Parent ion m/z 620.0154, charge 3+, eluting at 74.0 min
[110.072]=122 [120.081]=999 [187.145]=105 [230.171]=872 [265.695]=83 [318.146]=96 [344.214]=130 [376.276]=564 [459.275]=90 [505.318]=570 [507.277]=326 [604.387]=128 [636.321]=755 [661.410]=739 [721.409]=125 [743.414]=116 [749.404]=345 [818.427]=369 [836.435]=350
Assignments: 120.081 imm(F); 230.171 whole tag; 344.214 b1; 376.276 y1; 505.318 y2; 507.277 b2; 604.387 y3; 636.321 b3; 661.410 y4; 721.409 a4; 749.404 b4; 818.427 b5-H2O; 836.435 b5
Candidates:
#1 (tmt)-NYELSFTIGVEK(tmt) - very strong
Mods: a TMT 6/10/11-plex tag on the N-terminus and a TMT 6/10/11-plex tag on K12; Formula: C80[13C]8H138N16[15N]2O25; Monoisotopic mass: 1857.0290 Da; Precursor error: -2.5 ppm; Share of listed intensity explained: 91%; Cleavages seen: 9 of 11; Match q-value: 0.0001; From protein: Cellular retinol-binding protein type II (rbp2b, Q6IVM1); Protein positions: 60-71; Residues whose order the peaks leave open: F6-I8

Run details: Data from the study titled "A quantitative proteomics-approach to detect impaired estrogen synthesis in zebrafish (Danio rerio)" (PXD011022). The sample originates from Danio rerio. Experimental condition: material: liver; time: 21 days exposure. Protease: trypsin. Instrument for these spectra: Q Exactive.